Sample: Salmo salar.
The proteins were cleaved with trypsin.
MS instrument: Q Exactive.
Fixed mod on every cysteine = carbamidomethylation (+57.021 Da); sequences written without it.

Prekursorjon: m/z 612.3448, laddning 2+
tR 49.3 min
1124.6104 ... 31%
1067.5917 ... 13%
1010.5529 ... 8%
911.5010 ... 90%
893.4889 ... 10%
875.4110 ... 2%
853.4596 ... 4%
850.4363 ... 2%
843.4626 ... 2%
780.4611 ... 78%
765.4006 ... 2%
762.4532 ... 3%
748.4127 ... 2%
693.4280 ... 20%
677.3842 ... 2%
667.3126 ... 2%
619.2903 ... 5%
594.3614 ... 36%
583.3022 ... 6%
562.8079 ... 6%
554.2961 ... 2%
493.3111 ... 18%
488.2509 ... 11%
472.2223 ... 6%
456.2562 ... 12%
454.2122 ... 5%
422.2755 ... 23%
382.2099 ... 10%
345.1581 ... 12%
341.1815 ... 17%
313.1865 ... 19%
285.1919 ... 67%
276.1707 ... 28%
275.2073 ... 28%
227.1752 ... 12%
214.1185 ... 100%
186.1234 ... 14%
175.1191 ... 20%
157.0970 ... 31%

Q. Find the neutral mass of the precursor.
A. Applying (m/z − 1.00728) × 2 yields 1222.675 Da.

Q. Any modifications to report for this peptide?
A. The answer is no.

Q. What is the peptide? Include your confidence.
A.
1. VNVFDNLFKK, secure, 98%

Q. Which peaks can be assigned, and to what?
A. 214.1185 b2, 911.5010 y7, 285.1919 a3, 1124.6104 y9, 276.1707 int. FK, 275.2073 y2, 422.2755 y3, 313.1865 b3, 186.1234 a2, 456.2562 y7^2, 893.4889 y7-H2O, 562.8079 y9^2, 554.2961 y9-NH3^2

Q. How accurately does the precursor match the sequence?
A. From the calculated m/z, 612.3428, an error of +3.3 ppm follows.

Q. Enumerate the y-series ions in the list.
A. y2, y3, y7 and y9.

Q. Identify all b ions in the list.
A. b2 and b3.